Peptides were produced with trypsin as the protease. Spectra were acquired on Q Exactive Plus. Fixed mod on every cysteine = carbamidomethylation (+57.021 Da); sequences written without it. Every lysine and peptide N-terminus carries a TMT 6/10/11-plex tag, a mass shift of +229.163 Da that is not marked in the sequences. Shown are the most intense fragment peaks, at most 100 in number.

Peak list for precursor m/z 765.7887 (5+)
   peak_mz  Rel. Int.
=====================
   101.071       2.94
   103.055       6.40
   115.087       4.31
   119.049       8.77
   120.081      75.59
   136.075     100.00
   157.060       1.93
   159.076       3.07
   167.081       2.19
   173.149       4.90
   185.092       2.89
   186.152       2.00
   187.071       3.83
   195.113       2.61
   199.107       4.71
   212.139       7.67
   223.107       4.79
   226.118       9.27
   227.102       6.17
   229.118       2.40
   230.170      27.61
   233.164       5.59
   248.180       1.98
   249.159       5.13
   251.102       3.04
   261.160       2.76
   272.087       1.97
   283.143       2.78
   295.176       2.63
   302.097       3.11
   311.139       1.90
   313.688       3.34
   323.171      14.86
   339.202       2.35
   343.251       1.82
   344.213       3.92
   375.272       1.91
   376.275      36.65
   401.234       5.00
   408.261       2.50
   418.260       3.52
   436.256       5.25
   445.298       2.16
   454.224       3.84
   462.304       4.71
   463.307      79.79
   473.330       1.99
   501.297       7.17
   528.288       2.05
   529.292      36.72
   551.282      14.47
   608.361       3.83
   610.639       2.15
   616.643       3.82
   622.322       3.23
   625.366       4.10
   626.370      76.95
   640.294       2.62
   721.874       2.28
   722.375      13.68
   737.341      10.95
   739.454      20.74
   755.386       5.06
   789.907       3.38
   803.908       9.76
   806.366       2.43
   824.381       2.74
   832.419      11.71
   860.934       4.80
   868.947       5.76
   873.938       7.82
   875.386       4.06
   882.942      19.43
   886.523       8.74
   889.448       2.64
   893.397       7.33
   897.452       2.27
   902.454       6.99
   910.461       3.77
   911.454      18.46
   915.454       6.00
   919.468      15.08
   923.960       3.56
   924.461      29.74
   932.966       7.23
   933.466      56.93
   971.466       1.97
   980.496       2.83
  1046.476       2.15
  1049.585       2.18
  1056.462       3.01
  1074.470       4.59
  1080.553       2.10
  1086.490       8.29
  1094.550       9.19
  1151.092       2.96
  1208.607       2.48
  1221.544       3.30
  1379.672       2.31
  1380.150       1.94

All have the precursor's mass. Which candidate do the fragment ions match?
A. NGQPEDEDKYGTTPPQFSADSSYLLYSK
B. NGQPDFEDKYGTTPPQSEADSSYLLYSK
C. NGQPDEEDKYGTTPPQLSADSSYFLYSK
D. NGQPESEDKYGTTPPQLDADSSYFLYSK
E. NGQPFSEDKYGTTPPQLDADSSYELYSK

It is D, NGQPESEDKYGTTPPQLDADSSYFLYSK.

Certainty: almost certain
Peak annotations: 376.275: y1; 463.307: y2; 626.370: y3; 313.688: y3++; 739.454: y4; 886.523: y5; 1049.585: y6; 980.496: y15++; 344.213: b1; 401.234: b2; 529.292: b3; 755.386: b5; 971.466: b7; 1086.490: b8; 722.375: b9++; 803.908: b10++; 832.419: b11++; 882.942: b12++; 933.466: b13++; 1094.550: b16++; 1151.092: b17++; 1208.607: b18++; 445.298: y2-H2O; 608.361: y3-H2O; 873.938: b12-H2O++; 924.461: b13-H2O++; 1379.672: b22-H2O++; 1380.150: b22-NH3++; 501.297: a3; 159.076: int GT; 187.071: int DA; 195.113: int PP; 199.107: int TP; 223.107: int SY-CO; 226.118: int QP; 227.102: int PE; 229.118: int LD; 233.164: int FL-CO; 251.102: int SY; 261.160: int FL; 283.143: int YF-CO; 302.097: int DAD; 311.139: int YF; 323.171: int PPQ; 339.202: int PQL; 436.256: int PPQL; 551.282: int PPQLD; 622.322: int PPQLDA; 640.294: int PQLDAD; 915.454: int PESEDK; 101.071: immonium Q; 120.081: immonium F; 136.075: immonium Y; 230.170: intact tag